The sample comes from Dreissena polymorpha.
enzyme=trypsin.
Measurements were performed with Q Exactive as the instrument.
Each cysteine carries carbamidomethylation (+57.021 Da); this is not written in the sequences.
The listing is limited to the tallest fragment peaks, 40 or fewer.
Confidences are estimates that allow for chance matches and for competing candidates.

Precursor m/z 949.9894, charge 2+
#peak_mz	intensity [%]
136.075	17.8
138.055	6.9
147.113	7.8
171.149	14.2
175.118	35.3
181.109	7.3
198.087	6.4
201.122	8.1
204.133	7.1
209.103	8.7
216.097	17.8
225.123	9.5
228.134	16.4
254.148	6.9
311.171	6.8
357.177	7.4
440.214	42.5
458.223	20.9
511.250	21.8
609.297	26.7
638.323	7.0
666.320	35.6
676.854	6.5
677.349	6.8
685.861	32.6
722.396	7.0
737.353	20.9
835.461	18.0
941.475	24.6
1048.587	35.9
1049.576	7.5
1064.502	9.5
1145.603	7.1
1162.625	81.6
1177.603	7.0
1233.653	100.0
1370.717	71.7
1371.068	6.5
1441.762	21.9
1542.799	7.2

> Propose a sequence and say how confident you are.
(+42.01)-SINTAHANGGVLIFTGER (prob. 99%)

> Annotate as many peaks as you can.
y1 175.118 | internal AH-CO 181.109 | internal NT-H2O 198.087 | internal AH 209.103 | internal NT 216.097 | b2-H2O 225.123 | internal IN 228.134 | b3 357.177 | b4-H2O 440.214 | b4 458.223 | b5-H2O 511.250 | y5 609.297 | a6 638.323 | b6 666.320 | y13-H2O²⁺ 676.854 | y13-NH3²⁺ 677.349 | y13²⁺ 685.861 | y6 722.396 | b7 737.353 | y7 835.461 | p-NH3²⁺ 941.475 | y10 1048.587 | b11 1064.502 | y11-NH3 1145.603 | y11 1162.625 | b12 1177.603 | y12 1233.653 | y13 1370.717 | y14 1441.762 | y15 1542.799

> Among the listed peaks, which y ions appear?
y1, y5, y6, y7, y10, y11, y12, y13, y14 and y15.